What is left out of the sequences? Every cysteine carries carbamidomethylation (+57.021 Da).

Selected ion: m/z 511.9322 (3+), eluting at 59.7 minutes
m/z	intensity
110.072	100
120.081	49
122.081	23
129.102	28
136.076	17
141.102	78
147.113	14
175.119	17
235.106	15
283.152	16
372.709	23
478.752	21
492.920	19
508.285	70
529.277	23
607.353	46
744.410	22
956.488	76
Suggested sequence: K(+114.04)SFTPDHVVYAR, 99%
PTMs: a diglycine remnant of ubiquitin on K1; Formula: C69H104N20O20; Calculated mass: 1532.7736 Da; Precursor error: +0.8 ppm; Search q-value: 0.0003; Species: Homo sapiens; Observed mass: 1532.775 Da; Residues whose order the peaks leave open: K1-F3, P5-D6, V9-A11
Peak assignments:
| m/z | ion |
|---|---|
| 110.072 | imm. H |
| 120.081 | imm. F |
| 136.076 | imm. Y |
| 175.119 | y1 |
| 235.106 | int(SF) |
| 372.709 | y6^2 |
| 478.752 | y8^2 |
| 508.285 | y4 |
| 529.277 | y9^2 |
| 607.353 | y5 |
| 744.410 | y6 |
| 956.488 | y8 |

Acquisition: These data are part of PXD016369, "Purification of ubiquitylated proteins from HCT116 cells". Sample origin: Homo sapiens. The digest was prepared with trypsin. Analysis was carried out on Q Exactive.